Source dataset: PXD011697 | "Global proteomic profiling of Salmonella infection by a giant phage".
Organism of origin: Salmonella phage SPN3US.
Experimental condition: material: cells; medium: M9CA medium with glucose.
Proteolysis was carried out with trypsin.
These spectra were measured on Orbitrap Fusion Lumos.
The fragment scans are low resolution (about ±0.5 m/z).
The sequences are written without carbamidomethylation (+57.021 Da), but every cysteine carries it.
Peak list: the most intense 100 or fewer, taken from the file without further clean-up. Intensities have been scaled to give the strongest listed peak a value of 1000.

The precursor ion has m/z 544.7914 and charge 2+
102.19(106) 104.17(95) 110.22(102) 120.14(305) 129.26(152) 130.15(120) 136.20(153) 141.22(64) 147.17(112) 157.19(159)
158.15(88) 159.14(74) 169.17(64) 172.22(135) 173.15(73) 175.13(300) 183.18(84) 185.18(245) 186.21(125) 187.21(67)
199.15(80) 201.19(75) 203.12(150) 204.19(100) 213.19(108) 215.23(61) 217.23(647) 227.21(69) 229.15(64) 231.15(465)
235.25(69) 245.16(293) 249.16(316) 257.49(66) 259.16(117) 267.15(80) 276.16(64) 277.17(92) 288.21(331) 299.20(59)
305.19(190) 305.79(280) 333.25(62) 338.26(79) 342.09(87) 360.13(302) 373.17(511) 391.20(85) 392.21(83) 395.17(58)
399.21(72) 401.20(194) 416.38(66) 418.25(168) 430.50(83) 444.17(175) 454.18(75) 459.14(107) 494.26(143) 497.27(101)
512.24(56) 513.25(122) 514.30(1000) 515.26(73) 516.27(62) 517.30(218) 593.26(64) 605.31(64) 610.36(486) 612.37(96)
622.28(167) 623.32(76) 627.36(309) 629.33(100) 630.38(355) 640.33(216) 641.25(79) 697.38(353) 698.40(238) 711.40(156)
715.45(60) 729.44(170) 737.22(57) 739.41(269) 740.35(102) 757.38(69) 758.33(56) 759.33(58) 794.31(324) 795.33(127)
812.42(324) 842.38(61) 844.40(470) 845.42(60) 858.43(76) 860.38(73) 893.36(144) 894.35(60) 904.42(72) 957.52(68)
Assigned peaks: 175.13 [y1 +R] | 288.21 [y2 +L] | 514.30 [y4 +PE] | 627.36 [y5 +L] | 698.40 [y6 +A] | 812.42 [y7 +N] | 277.17 [b2 +EF] | 391.20 [b3 +N] | 157.19 [y1-H2O] | 399.21 [y3-H2O] | 497.27 [y4-NH3] | 610.36 [y5-NH3] | 259.16 [b2-H2O] | 373.17 [b3-H2O] | 444.17 [b4-H2O] | 249.16 [a2] | 120.14 [immonium F] | 515.26 [y4 isotope]
Best candidate: EFNALPELR (prob. 99%)
Mods: none; Precursor error: +1.9 ppm; Backbone bonds with an ion: 6 of 8; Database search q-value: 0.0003; Protein match: 5' nucleotidase, deoxy (Pyrimidine), cytosolic type C protein (NT5C) (SPN3US_0248, G5DEZ1); Protein's organism: Salmonella phage; Neutral mass: 1087.568 Da; Order not shown by the fragments: E1-F2, P6-E7